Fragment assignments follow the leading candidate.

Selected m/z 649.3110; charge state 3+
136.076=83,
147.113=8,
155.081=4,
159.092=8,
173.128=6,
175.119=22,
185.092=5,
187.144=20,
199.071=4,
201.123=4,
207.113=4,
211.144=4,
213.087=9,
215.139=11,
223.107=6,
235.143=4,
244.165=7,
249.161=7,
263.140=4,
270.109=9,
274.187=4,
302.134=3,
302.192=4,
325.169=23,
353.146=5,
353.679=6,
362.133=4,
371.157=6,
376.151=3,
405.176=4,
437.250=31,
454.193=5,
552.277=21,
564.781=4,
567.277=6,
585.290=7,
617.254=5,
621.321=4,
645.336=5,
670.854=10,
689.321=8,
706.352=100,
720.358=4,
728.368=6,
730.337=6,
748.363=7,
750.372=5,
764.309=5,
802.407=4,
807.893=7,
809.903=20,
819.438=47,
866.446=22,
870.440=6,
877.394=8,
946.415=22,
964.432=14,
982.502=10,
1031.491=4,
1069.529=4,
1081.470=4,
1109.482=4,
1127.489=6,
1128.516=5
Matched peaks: 175.119 y1, 274.187 y2, 437.250 y3, 552.277 y4, 325.169 y5(2+), 706.352 y6, 353.679 y6(2+), 819.438 y7, 982.502 y8, 1069.529 y9, 211.144 b2, 585.290 b6, 877.394 b8, 964.432 b9, 1127.489 b10, 689.321 y6-NH3, 802.407 y7-NH3, 567.277 b6-H2O, 730.337 b7-H2O, 946.415 b9-H2O, 1109.482 b10-H2O, 155.081 internal GP, 185.092 internal PD-CO, 213.087 internal PD, 235.143 internal YV-CO, 263.140 internal YV, 270.109 internal PDG, 371.157 internal PDGT, 376.151 internal PDY, 136.076 immonium Y
Call: LPDGTTYESYLGPDYVR
How sure: 0.99
Elemental formula: C88H128N20O30; Precursor error: +0.3 ppm; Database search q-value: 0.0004; Precursor neutral mass: 1944.911 Da; Order not shown by the fragments: L1-P2, D3-T6, Y7-E8

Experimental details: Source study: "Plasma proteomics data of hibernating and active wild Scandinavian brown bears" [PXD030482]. The sample under study is from Ursus arctos arctos. Experimental condition: material: blood plasma (EDTA); extract: 50K MWCO filter permeate. The protease here was trypsin. Mass spectrometer: Q Exactive HF. Fragmentation method: HCD.